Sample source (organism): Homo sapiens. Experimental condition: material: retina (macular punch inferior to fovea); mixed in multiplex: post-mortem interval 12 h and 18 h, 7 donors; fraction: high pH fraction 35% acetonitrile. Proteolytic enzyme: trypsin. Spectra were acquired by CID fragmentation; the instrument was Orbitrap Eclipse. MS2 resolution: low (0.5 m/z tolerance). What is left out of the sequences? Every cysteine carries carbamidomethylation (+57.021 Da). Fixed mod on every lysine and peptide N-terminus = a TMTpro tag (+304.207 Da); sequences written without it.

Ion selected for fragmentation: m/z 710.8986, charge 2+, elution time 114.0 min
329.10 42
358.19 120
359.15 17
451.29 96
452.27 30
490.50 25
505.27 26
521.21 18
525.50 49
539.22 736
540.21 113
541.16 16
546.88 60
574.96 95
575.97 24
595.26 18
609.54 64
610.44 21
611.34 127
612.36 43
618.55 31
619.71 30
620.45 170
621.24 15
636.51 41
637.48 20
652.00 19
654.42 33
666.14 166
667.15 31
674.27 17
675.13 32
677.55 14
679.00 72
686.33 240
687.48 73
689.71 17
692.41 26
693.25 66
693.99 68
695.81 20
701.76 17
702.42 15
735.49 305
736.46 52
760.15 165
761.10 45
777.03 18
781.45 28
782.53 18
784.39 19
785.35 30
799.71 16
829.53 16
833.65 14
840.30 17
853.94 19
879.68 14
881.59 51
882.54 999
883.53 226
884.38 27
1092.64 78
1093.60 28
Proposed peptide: FALVFPLM[Oxidation]Y
Posterior probability: 0.99
Other possibilities: none in contention
Mods: oxidation on M8
Precursor error: +2.1 ppm
Matched intensity: 59%
Backbone bonds with an ion: 5 of 8
From protein: Succinate dehydrogenase cytochrome b560 subunit, mitochondrial (SDHC, Q99643)
Protein's organism: Homo sapiens
Observed mass: 1419.783 Da
Residues whose order the peaks leave open: A2-L3, P6-L7, M8-Y9
What each peak is: y_2 at 329.10 | y_4 at 539.22 | y_5 at 686.33 | y_6 at 785.35 | b_1 at 452.27 | b_3 at 636.51 | b_4 at 735.49 | b_5 at 882.54 | b_7 at 1092.64 | b_2-H2O at 505.27 | y_4 isotope at 540.21 | b_3 isotope at 637.48 | y_5 isotope at 687.48 | b_4 isotope at 736.46 | b_5 isotope at 883.53 | b_7 isotope at 1093.60